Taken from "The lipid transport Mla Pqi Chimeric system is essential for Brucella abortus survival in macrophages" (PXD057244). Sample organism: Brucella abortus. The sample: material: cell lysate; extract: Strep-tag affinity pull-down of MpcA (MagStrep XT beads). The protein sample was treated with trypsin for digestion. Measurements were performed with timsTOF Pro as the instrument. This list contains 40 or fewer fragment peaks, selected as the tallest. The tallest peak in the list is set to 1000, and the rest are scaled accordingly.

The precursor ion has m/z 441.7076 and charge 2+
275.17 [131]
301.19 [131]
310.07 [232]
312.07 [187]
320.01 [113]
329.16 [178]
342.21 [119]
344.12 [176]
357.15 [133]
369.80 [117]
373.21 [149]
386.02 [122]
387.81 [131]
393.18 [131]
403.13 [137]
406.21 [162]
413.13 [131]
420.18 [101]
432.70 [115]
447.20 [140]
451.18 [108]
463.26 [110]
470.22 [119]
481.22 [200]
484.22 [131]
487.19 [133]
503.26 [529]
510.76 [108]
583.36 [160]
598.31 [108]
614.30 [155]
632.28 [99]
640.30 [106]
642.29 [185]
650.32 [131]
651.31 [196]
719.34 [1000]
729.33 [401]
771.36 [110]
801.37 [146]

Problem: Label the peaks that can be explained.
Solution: {"y3 +GAK": 275.17, "y4 +M": 406.21, "y5 +P": 503.26, "y7 +SE": 719.34, "y6-18": 614.30, "p-18^2": 432.70}

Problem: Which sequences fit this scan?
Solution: YSEPMGAK
Est. probability: 98%
Other candidates: none found

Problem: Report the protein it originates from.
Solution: Proline--tRNA ligase (proS, Q57DT1), residues 294 to 301.